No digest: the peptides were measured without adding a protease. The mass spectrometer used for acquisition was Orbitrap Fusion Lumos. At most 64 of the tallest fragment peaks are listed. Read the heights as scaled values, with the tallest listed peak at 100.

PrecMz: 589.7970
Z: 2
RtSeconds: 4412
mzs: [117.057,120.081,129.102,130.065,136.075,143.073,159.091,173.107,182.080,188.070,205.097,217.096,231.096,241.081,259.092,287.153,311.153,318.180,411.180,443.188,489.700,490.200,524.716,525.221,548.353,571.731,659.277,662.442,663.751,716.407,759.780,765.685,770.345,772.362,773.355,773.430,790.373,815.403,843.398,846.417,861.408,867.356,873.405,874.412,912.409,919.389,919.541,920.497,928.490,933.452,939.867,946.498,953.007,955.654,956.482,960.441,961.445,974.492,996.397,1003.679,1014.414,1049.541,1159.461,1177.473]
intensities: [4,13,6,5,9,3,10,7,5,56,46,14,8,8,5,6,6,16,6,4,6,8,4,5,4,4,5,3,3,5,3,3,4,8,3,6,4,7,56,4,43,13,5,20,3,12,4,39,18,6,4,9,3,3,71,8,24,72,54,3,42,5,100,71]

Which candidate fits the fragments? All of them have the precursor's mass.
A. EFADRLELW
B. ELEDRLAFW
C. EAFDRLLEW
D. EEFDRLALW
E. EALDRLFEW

D - EEFDRLALW. Matching b and y ions: 6 for A, 3 for B, 4 for C, 9 for D and 3 for E.

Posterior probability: 99%
Identified fragments:
- 120.081: Imm-F
- 159.091: Imm-W
- 205.097: y1
- 231.096: a2
- 241.081: b2-H2O
- 259.092: b2
- 318.180: y2
- 659.277: b5-H2O
- 772.362: b6-H2O
- 773.430: y6
- 790.373: b6
- 843.398: b7-H2O
- 861.408: b7
- 920.497: y7
- 946.498: a8
- 956.482: b8-H2O
- 974.492: b8
- 1049.541: y8